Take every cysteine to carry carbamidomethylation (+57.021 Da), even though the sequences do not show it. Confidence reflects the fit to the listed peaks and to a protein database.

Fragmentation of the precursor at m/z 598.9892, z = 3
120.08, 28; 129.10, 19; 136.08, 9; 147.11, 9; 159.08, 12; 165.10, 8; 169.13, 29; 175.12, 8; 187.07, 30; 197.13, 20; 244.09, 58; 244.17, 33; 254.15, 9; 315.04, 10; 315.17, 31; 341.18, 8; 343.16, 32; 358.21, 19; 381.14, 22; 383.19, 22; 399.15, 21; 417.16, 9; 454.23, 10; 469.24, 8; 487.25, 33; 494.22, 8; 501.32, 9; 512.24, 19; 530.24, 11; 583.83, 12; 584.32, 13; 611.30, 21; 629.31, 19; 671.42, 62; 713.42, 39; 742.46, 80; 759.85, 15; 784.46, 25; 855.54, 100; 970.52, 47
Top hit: Q[+0.9840]GTEIVPVGEALLENPK
Chance of being right: 99%
Close rivals: nothing close
Modified residues: deamidation on Q1
Calculated mass: 1793.9411 Da
Intensity explained: 46%
Identified fragments:
147.11	y(1) +K
244.17	y(2) +P
358.21	y(3) +N
487.25	y(4) +E
713.42	y(6) +LL
784.46	y(7) +A
970.52	y(9) +GE
583.83	y(11)++ +PV
187.07	b(2) +Q[+0.9840]G
417.16	b(4) +TE
530.24	b(5) +I
629.31	b(6) +V
129.10	y(1)-H2O
341.18	y(3)-NH3
469.24	y(4)-H2O
399.15	b(4)-H2O
512.24	b(5)-H2O
611.30	b(6)-H2O
159.08	a(2)
254.15	PVG internal
383.19	PVGE internal
454.23	LENP internal
584.32	y(11)++ iso1

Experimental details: The sample was prepared from Homo sapiens. Proteolysis: trypsin. MS2 fragmentation method: HCD.